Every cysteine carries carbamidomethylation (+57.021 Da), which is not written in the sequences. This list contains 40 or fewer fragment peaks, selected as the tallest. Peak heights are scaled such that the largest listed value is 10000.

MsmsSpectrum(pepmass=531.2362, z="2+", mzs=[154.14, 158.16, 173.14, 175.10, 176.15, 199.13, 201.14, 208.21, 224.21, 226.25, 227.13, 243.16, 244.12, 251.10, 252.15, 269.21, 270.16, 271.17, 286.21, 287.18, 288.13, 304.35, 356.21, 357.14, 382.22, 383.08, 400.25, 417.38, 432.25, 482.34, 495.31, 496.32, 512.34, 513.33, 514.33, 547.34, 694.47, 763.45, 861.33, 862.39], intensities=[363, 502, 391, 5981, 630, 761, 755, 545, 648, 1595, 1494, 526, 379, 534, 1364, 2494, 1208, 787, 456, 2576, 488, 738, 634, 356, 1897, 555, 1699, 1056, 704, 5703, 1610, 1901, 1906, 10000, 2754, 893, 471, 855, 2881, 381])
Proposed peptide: SLS[Phospho]FDSGLR (confidence 99%)
Chemical formula: C42H69N12O18P
Theoretical neutral mass: 1060.4590 Da
Error: -1.1 ppm
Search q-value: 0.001
Protein: ATP-dependent 6-phosphofructokinase (PFK, A0A178UVZ6)
Taxon: Arabidopsis thaliana
Observed mass: 1060.458 Da
Order not fixed by the main ion series: S1-L2, S6-L8
Peak assignments: 175.10: y1; 432.25: y4; 547.34: y5; 694.47: y6; 861.33: y7; 201.14: b2; 158.16: y1-NH3; 763.45: y7-H3PO4; 382.22: y7-H3PO4++; 173.14: a2; 482.34: precursor-H3PO4++; 862.39: y7 isotope

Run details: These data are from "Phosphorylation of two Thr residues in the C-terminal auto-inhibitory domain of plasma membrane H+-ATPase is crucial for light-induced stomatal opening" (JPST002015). The sample under study is from Arabidopsis thaliana. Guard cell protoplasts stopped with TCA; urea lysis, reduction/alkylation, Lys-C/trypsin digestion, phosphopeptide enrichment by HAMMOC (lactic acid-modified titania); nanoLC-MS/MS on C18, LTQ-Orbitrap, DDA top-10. Sample details: material: guard cell protoplasts; extract: phosphopeptides (HAMMOC enrichment). Protease: trypsin. Run on LTQ Orbitrap. Fragment tolerance: 0.5 m/z.